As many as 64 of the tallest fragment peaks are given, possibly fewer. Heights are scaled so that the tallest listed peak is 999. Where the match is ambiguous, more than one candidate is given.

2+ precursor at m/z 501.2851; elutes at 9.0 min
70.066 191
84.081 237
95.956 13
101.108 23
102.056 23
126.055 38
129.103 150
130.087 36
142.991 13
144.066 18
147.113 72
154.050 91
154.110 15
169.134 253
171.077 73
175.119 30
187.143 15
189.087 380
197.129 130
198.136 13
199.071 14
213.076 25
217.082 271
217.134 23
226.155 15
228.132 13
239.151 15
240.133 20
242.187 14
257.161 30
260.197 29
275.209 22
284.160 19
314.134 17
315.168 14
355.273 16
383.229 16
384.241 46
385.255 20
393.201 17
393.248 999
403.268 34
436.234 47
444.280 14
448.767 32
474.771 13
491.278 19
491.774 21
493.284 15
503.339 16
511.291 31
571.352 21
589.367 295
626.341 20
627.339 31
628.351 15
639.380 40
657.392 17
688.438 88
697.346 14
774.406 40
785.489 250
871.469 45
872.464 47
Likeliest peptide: SEPVSVQKK
Chance of being right: 0.99
Other candidates: nothing close
Calculated mass: 1000.5553 Da | Error: +0.3 ppm | Protein's organism: Mus musculus | Stretches of unproven order: S1-E2, S5-V6
Ion assignments:
147.113	y1
275.209	y2
403.268	y3
589.367	y5
688.438	y6
785.489	y7
393.248	y7^2+
217.082	b2
314.134	b3
129.103	y1-18
130.087	y1-17
385.255	y3-18
571.352	y5-18
384.241	y7-18^2+
448.767	y8-18^2+
199.071	b2-18
189.087	a2
169.134	PV-28 internal
197.129	PV internal
257.161	QK internal
284.160	PVS internal
315.168	SVQ internal
383.229	PVSV internal
511.291	PVSVQ internal
639.380	PVSVQK internal
70.066	immonium P
84.081	immonium K-17
101.108	immonium K
102.056	immonium E

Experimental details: The specimen is from Mus musculus. Cleavage enzyme: trypsin. The peptide ions were fragmented by HCD; the mass spectrometer was Q Exactive HF.